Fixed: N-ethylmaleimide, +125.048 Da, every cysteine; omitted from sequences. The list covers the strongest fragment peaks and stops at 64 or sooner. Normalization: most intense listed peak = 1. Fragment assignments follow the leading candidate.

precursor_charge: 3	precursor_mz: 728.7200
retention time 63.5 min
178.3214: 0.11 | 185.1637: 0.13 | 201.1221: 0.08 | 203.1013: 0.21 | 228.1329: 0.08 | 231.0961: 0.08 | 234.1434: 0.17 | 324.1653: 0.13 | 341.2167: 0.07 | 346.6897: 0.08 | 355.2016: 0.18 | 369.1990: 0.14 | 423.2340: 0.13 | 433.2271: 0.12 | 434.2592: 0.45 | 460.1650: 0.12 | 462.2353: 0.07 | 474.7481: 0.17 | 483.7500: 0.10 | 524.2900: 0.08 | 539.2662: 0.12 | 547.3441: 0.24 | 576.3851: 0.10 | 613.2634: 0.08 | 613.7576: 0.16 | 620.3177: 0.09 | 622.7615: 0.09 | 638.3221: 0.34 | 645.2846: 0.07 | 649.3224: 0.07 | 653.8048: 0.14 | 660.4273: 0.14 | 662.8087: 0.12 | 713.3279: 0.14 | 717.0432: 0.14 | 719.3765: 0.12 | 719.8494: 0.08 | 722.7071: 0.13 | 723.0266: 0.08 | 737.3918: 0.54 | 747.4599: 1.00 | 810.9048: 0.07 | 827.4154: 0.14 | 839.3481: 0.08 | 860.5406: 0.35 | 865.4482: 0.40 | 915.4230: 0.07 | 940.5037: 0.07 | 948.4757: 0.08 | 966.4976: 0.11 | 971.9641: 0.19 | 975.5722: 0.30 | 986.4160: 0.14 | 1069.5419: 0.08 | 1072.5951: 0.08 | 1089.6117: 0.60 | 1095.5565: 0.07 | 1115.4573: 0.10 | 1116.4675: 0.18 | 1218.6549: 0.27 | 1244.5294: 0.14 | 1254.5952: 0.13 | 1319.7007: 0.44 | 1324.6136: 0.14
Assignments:
mz,ion
201.12,int. VT
203.10,int. TE-CO
228.13,int. VQ
231.10,int. TE
234.14,y2+
324.17,b3+
369.20,b7++
423.23,b4+
433.23,b8++
434.26,y4+
460.17,int. TEND
474.75,b9-H2O++
483.75,b9++
539.27,b10-H2O++
547.34,y5+
620.32,b6-H2O+
638.32,b6+
653.80,b12-H2O++
660.43,y6+
662.81,b12++
719.38,b7-H2O+
737.39,b7+
747.46,y7+
860.54,y8+
865.45,b8+
966.50,b9+
975.57,y9+
1072.60,y10-NH3+
1089.61,y10+
1218.65,y11+
1319.70,y12+
1324.61,b12+
Sequences that fit: {"SVHVTNVQTENDISLISLSK": "99%"}
PTMs: none; Precursor mass error: -2.4 ppm; Backbone bonds with an ion: 14 of 19; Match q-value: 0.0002; Measured neutral mass: 2183.138 Da

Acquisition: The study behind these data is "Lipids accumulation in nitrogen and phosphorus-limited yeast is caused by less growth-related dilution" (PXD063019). The study covers Yarrowia lipolytica and Rhodotorula toruloides. Recorded for this sample: strain: IFO0880; material: cells; method: label-free data-dependent acquisition, Orbitrap Fusion Lumos. The proteins had been digested by trypsin. The technique used to fragment the peptides was HCD.